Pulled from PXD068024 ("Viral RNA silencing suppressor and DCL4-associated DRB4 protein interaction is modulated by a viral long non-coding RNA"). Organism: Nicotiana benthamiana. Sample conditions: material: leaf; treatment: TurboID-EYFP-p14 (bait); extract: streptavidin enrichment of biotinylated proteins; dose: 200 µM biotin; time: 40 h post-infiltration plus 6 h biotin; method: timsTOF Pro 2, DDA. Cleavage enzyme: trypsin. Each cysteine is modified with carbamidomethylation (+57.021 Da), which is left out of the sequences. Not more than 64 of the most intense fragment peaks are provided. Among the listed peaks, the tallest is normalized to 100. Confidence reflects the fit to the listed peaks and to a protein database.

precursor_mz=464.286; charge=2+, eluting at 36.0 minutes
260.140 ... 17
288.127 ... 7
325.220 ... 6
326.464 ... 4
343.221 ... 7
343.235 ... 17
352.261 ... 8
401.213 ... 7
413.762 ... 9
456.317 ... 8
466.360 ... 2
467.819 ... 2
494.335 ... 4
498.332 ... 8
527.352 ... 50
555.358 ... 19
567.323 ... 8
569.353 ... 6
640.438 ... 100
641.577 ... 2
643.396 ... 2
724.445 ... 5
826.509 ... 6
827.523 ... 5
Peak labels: 343.235 = y3, 456.317 = y4, 527.352 = y5, 640.438 = y6, 826.509 = y7, 413.762 = y7(2+), 401.213 = b3, 325.220 = y3-H2O, 567.323 = b5-H2O, 260.140 = a2
Ranked matches:
* TWLALPVK [99%]
Theoretical neutral mass: 926.5589 Da
Cleavages seen: 5 of 7
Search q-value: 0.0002
Observed mass: 926.557 Da